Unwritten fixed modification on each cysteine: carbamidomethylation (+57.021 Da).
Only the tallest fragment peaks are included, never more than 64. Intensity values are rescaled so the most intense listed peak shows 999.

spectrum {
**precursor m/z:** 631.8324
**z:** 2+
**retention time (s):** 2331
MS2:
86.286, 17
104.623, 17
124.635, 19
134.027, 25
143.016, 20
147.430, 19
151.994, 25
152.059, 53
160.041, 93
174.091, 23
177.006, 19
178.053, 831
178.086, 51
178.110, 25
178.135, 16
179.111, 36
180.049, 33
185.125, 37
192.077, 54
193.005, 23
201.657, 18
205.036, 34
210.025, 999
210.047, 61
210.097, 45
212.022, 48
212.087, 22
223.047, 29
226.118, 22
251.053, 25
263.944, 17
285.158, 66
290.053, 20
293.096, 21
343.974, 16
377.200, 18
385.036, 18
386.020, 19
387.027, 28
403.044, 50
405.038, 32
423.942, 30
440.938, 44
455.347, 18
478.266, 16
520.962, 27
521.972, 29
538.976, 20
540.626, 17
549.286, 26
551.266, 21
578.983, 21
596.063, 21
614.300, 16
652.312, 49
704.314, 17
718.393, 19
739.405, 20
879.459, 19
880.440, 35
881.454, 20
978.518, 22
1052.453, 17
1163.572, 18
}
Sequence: VGQVNLTESTSK
Confidence: probable
Formula: C52H91N15O21 | Backbone bonds with an ion: 5 of 11 | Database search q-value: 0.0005
Annotated peaks: 551.266 (y5) | 652.312 (y6) | 879.459 (y8) | 978.518 (y9) | 1163.572 (y11) | 285.158 (b3)

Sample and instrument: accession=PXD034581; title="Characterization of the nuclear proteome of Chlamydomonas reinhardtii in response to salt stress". Species sampled: Chlamydomonas reinhardtii. Recorded for this sample: strain: CC-503 cw92 mt+; material: cells; extract: nuclear proteins; medium: TAP medium; time: 24 h. Proteins were digested with trypsin. Tandem mass spectra were obtained on maXis.